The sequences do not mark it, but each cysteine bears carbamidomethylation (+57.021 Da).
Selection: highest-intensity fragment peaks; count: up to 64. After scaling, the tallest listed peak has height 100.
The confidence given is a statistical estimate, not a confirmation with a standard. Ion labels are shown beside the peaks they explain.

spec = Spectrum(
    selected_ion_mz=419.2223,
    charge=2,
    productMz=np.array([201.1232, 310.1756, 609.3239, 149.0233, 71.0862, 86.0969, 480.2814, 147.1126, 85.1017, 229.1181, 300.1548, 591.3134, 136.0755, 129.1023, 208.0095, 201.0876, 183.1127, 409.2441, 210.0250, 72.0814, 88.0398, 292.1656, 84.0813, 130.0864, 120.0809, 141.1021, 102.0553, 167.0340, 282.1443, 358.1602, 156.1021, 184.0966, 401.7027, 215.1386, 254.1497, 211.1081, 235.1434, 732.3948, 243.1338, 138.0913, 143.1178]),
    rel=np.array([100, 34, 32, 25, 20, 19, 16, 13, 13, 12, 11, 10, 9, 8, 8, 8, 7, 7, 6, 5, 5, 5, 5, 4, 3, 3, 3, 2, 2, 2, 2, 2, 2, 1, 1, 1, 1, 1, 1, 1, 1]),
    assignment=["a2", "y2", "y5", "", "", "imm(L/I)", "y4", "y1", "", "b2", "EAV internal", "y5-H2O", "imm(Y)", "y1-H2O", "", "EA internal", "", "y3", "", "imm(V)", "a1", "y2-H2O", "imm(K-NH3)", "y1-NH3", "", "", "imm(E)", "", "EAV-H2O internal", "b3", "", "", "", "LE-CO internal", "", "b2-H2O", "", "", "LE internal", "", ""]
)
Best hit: DLEAVYK, probability 0.99
Mods: none; Chemical formula: C38H60N8O13; Theoretical neutral mass: 836.4280 Da; Matched intensity: 76%; Bond coverage: 5 of 6; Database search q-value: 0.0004; Residues whose order the peaks leave open: D1-L2

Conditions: Origin (species): Flavobacterium johnsoniae. Sample conditions: strain: CJ1827 (streptomycin-resistant derivative of ATCC 17061); material: cell lysate; medium: Casitone Yeast Extract (CYE); extract: anti-GFP co-immunoprecipitation after DSSO cross-linking. Enzymatic digestion was performed using trypsin. The experiment used Q Exactive Plus as its mass spectrometer. The peak lists were processed by MaxQuant, which moves fragments of known charge to their 1+ m/z.